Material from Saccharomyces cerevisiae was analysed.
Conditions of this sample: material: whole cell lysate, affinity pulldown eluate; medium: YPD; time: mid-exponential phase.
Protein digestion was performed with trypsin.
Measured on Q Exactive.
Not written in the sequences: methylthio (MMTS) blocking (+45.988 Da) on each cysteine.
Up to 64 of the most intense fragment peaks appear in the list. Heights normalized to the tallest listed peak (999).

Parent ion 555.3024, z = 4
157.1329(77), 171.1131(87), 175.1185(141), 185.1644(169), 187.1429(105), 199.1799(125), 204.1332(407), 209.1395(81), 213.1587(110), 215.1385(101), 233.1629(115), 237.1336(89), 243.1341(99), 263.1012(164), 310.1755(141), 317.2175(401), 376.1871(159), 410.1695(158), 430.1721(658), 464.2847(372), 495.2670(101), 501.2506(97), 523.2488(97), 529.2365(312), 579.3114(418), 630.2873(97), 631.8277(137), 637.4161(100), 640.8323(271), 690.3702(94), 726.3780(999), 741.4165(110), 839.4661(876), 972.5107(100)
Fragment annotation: 204.1332: y2, 317.2175: y3, 464.2847: y4, 579.3114: y5, 726.3780: y6, 839.4661: y7, 430.1721: b3, 529.2365: b4, 630.2873: b5, 640.8323: b11²⁺, 690.3702: b12²⁺, 631.8277: b11-H2O²⁺, 171.1131: int LG, 185.1644: int VI-CO, 187.1429: int TL-CO, 209.1395: int HV-CO, 213.1587: int VI, 215.1385: int TL, 237.1336: int HV, 263.1012: int FD, 376.1871: int IFD, 410.1695: int FDF
Match: YEHVTLKPPNTVIFDFLGK, almost certain
Elemental formula: C106H160N24O28 | Calculated mass: 2217.1834 Da | Precursor error: -1.3 ppm | Matched intensity: 83% | Protein: DNA topoisomerase 1 (TOP1, P04786) | Organism: Saccharomyces cerevisiae | Neutral mass: 2217.180 Da | Order not shown by the fragments: Y1-H3, L6-T11, G18-K19